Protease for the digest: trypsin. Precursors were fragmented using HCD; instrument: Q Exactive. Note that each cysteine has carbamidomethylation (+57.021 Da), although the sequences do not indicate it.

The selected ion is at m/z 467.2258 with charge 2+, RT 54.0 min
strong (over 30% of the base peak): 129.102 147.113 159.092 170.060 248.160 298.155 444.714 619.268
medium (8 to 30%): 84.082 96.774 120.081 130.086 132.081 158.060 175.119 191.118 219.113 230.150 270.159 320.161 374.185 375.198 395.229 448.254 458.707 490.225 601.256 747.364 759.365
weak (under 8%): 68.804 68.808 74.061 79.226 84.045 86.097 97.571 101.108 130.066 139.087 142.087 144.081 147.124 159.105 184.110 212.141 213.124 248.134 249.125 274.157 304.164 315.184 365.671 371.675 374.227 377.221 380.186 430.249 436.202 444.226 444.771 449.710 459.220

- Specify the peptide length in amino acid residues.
  7 residues long.

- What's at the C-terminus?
  R, that is, arginine.

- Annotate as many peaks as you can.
  175.119 y1, 304.164 y2, 375.198 y3, 490.225 y4, 619.268 y5, 747.364 y6, 374.185 y6^2, 315.184 b2, 444.226 b3, 601.256 y5-H2O, 365.671 y6-NH3^2, 298.155 b2-NH3, 458.707 parent-NH3^2, 84.045 Imm-E-H2O, 84.082 Imm-K-NH3, 101.108 Imm-K, 159.092 Imm-W

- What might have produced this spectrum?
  {"WKEDAER": "99%"}

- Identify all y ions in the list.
  y1, y2, y3, y4, y5 and y6.